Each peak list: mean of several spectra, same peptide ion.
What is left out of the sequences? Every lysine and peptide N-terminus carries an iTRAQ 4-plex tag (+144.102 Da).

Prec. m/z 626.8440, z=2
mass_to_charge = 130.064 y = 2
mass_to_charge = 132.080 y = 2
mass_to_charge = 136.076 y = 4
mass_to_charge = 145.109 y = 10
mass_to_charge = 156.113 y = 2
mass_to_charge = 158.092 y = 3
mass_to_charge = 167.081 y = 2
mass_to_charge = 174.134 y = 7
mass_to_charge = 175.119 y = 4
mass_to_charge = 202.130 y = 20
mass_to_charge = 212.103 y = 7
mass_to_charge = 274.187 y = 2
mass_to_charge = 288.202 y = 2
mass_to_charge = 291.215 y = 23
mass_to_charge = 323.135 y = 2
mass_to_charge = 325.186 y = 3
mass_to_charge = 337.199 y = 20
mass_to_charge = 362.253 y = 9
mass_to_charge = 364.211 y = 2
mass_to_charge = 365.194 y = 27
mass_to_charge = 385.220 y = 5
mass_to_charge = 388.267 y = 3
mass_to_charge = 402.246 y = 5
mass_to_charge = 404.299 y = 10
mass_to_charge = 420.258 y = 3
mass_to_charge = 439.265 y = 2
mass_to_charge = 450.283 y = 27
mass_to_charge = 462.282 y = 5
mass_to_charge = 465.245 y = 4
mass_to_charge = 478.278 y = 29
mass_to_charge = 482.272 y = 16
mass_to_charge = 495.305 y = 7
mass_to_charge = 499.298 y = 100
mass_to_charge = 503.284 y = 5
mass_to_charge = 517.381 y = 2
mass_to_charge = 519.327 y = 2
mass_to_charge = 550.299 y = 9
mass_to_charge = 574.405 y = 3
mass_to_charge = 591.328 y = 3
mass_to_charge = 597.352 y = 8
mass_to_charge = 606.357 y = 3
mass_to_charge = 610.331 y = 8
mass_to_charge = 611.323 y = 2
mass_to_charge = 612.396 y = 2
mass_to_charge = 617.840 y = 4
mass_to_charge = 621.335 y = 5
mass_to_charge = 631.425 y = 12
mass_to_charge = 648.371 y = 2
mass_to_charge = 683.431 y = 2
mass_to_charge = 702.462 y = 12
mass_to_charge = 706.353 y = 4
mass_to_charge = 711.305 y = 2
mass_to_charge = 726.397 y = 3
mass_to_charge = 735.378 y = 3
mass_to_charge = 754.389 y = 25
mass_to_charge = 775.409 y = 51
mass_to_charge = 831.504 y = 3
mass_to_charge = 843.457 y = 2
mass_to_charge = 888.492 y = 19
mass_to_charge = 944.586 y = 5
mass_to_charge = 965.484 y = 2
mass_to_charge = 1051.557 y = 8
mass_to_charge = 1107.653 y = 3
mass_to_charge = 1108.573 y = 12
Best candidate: GYIFEPNIR (very high)
Mods: only the fixed ones; Molecular formula: C56[13C]3H89N14[15N]O15; Calculated monoisotopic mass: 1251.6734 Da; Intensity explained: 69%; Order taken from the database: F4-E5
Marked peaks: [(136.076, "imm(Y)"), (145.109, "whole tag"), (158.092, "y1-NH3+"), (174.134, "a1+"), (175.119, "y1+"), (202.130, "b1+"), (212.103, "internal PN"), (288.202, "y2+"), (325.186, "internal PNI"), (337.199, "a2+"), (365.194, "b2+"), (385.220, "y3-NH3+"), (402.246, "y3+"), (450.283, "a3+"), (478.278, "b3+"), (482.272, "y4-NH3+"), (499.298, "y4+"), (610.331, "y5-H2O+"), (617.840, "precursor-H2O++"), (726.397, "a5+"), (754.389, "b5+"), (775.409, "y6+"), (888.492, "y7+"), (965.484, "b7+"), (1051.557, "y8+")]

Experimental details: The sample comes from Plasmodium falciparum. Fragmentation: HCD.